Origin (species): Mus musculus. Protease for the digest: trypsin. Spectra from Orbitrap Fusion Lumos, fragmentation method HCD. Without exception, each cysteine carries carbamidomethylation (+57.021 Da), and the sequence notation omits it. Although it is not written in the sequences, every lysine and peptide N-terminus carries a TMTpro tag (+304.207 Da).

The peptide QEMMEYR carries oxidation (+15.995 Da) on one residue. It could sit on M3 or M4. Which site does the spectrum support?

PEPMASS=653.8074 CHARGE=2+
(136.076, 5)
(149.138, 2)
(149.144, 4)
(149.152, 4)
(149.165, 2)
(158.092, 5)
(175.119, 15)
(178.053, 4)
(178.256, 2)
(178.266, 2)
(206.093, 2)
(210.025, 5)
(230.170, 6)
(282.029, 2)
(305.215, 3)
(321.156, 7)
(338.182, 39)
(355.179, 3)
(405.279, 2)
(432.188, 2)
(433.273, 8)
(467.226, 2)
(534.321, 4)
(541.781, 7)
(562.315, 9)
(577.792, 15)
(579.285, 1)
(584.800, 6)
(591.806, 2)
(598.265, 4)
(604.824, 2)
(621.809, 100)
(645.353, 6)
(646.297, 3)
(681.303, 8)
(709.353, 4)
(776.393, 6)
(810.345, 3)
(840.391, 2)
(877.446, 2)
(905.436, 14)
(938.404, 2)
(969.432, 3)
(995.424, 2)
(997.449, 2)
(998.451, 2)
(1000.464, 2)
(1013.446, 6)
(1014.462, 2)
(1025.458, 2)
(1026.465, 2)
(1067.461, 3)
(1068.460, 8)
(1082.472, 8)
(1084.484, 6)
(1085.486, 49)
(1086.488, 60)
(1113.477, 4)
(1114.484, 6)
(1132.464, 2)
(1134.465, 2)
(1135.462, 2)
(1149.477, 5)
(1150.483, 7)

A fit to y4 at 598.265 and b3 at 709.353 is obtained with M3 and not with M4. The site turns out to be M3: QEM[+15.9949]MEYR.

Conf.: 99%
Annotation: y1 = 175.119; y2 = 338.182; y3 = 467.226; y4 = 598.265; b1 = 433.273; b2 = 562.315; b3 = 709.353; b4 = 840.391; b5 = 969.432; y1-NH3 = 158.092; y2-NH3 = 321.156; y5-CH4SO = 681.303; y6-CH4SO = 810.345; b3-CH4SO = 645.353; b4-CH4SO = 776.393; b5-CH4SO = 905.436; b6-H2O = 1114.484; a1 = 405.279; a2 = 534.321; p-CH4SO(2+) = 621.809; imm. Y = 136.076; cleaved tag = 305.215